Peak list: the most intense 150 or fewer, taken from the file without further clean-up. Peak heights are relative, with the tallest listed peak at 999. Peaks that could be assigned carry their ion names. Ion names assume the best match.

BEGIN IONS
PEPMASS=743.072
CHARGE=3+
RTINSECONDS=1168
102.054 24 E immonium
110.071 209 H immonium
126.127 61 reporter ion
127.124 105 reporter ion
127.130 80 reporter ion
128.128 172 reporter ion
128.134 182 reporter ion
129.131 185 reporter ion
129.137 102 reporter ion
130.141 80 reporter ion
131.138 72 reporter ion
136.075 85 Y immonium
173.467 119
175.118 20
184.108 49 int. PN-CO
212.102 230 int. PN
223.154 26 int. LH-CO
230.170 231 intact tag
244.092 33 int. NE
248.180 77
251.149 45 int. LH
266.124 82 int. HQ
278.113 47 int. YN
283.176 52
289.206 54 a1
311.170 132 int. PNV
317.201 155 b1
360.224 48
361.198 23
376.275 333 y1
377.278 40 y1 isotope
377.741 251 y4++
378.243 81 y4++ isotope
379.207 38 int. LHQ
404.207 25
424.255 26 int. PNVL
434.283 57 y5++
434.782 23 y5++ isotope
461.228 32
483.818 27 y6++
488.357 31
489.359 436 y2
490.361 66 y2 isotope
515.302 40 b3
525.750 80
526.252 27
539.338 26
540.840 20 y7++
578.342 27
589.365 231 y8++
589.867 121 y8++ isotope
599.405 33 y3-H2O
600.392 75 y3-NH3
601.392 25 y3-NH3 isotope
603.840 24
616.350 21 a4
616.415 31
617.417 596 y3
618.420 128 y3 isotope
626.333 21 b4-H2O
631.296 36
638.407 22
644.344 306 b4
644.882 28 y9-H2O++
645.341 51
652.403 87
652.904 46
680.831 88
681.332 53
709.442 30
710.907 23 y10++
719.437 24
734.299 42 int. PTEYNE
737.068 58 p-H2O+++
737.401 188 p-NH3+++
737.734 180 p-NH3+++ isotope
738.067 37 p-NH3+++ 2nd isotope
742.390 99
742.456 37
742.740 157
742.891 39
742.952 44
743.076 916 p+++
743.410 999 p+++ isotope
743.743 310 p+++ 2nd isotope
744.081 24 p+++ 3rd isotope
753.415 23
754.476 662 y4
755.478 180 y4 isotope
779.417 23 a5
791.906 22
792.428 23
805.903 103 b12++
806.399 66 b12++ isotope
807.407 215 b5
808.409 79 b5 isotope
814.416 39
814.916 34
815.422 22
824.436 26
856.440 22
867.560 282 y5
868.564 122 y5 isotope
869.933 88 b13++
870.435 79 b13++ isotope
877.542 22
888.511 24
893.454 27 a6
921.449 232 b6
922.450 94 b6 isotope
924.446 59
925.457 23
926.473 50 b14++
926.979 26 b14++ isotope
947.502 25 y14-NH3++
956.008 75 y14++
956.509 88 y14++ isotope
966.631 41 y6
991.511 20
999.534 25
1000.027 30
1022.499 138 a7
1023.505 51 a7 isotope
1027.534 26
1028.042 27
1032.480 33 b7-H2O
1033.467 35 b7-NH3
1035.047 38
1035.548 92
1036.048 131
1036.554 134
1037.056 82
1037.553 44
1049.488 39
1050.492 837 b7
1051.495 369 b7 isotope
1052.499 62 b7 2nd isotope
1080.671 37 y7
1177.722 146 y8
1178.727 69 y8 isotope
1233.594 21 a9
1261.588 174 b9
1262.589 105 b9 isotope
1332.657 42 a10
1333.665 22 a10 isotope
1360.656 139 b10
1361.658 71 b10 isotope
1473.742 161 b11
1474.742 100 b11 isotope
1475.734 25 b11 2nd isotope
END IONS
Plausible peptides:
* (+229.16)-SPTEYNEPNVLHQIK(+229.16) | confident
Calculated mass: 2226.2050 Da; Intensity explained: 84%; Bond coverage: 13 of 14; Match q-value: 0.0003; Measured neutral mass: 2226.194 Da

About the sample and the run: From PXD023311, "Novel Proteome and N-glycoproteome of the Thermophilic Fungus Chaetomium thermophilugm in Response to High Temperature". The biological material was derived from Thermochaetoides thermophila. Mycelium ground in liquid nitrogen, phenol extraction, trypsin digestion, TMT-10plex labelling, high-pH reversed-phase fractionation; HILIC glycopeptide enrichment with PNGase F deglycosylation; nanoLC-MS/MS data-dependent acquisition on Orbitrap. Recorded for this sample: strain: CGMCC 3.17990; material: mycelium; medium: CCM medium; time: 3 days growth; temperature: 30, 50 and 55 °C mixed in one TMT set; fraction: 1. Proteins were cut into peptides with trypsin. Mass spectrometer: Q Exactive Plus. Fragmentation method: HCD.